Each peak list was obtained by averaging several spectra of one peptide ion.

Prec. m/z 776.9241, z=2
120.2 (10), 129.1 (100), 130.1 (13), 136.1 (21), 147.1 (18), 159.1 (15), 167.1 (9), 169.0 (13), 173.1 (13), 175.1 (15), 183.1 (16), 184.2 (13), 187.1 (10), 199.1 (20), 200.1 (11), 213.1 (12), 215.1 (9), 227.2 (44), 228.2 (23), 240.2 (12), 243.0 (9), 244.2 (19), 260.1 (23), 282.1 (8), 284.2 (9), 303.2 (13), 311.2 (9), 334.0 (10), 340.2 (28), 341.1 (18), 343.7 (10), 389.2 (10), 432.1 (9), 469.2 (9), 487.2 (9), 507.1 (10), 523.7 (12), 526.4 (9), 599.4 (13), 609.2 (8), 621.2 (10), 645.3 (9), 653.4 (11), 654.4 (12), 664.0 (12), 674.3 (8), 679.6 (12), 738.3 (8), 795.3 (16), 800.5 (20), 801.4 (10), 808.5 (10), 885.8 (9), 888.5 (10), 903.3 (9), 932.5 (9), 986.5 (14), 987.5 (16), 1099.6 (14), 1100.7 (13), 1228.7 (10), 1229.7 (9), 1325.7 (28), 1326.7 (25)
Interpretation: KVPELWFYTELK
Match confidence: very high, 99%
Mods: none | Elemental formula: C77H113N15O19 | Backbone bonds with an ion: 9 of 11 | Stretches of unproven order: K1-V2, Y8-T9
Assigned peaks:
120.2 10 ?
129.1 100 y1-H2O
130.1 13 ?
136.1 21 imm. Y
147.1 18 y1
159.1 15 imm. W
167.1 9 ?
169.0 13 ?
173.1 13 ?
175.1 15 ?
183.1 16 ?
184.2 13 ?
187.1 10 ?
199.1 20 ?
200.1 11 ?
213.1 12 ?
215.1 9 ?
227.2 44 ?
228.2 23 b2
240.2 12 ?
243.0 9 ?
244.2 19 ?
260.1 23 y2
282.1 8 ?
284.2 9 ?
303.2 13 ?
311.2 9 ?
334.0 10 ?
340.2 28 ?
341.1 18 ?
343.7 10 ?
389.2 10 y3
432.1 9 ?
469.2 9 ?
487.2 9 ?
507.1 10 ?
523.7 12 ?
526.4 9 ?
599.4 13 ?
609.2 8 ?
621.2 10 ?
645.3 9 ?
653.4 11 y5
654.4 12 ?
664.0 12 ?
674.3 8 ?
679.6 12 ?
738.3 8 ?
795.3 16 ?
800.5 20 y6
801.4 10 y6 M+1
808.5 10 ?
885.8 9 ?
888.5 10 ?
903.3 9 ?
932.5 9 ?
986.5 14 y7
987.5 16 ?
1099.6 14 y8
1100.7 13 ?
1228.7 10 y9
1229.7 9 y9 M+1
1325.7 28 y10
1326.7 25 y10 M+1

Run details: Species of origin: Zea mays. Spectra were acquired by HCD fragmentation. Fragment masses are of low resolution, good to about 0.5 m/z.